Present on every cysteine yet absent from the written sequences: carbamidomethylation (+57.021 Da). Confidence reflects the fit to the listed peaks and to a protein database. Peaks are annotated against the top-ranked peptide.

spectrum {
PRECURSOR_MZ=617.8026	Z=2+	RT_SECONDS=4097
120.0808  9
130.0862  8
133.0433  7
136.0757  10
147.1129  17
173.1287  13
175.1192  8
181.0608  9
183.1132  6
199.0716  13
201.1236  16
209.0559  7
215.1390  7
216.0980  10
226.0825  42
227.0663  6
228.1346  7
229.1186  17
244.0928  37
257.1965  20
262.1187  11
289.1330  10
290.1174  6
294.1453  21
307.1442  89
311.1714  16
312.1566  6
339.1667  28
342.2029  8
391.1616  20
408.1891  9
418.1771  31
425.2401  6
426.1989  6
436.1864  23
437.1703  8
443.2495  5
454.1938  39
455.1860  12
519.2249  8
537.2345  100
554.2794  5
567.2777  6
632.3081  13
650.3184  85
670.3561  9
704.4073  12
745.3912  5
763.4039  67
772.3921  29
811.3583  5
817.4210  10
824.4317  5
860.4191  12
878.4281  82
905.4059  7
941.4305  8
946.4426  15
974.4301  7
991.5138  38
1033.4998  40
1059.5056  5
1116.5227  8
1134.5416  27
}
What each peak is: y1 +K 147.1129 | y2 +C 307.1442 | y3 +E 436.1864 | y4 +T 537.2345 | y5 +L 650.3184 | y6 +L 763.4039 | y7 +D 878.4281 | y8 +L 991.5138 | b2 +EN 244.0928 | y1-NH3 130.0862 | y2-H2O 289.1330 | y2-NH3 290.1174 | y3-H2O 418.1771 | y4-H2O 519.2249 | y5-H2O 632.3081 | y6-H2O 745.3912 | y7-H2O 860.4191 | b2-H2O 226.0825 | b2-NH3 227.0663 | b3-H2O 339.1667 | b4-H2O 454.1938 | b5-H2O 567.2777 | a2 216.0980 | int. LD-CO 201.1236 | int. LT 215.1390 | int. NL 228.1346 | int. LD 229.1186 | int. LDL 342.2029 | int. DLLT 443.2495 | immonium C(cam) 133.0433
Rank 1: ENLDLLTECK (0.99)
Modifications: only the fixed ones; Formula: C51H87N13O20S; Source protein: J domain-containing protein (g.23900, A0A1B6F5N3); Observed mass: 1233.591 Da; Stretches of unproven order: E1-N2

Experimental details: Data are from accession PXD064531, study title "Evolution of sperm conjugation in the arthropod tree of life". Recorded for this sample: organism: Cuerna striata; material: spermatostyles (pooled from several males); extract: SDS-PAGE gel slice, in-gel tryptic digest; fraction: gel slice 2. Cleavage enzyme: trypsin. Note that the instrument was Orbitrap Fusion Lumos.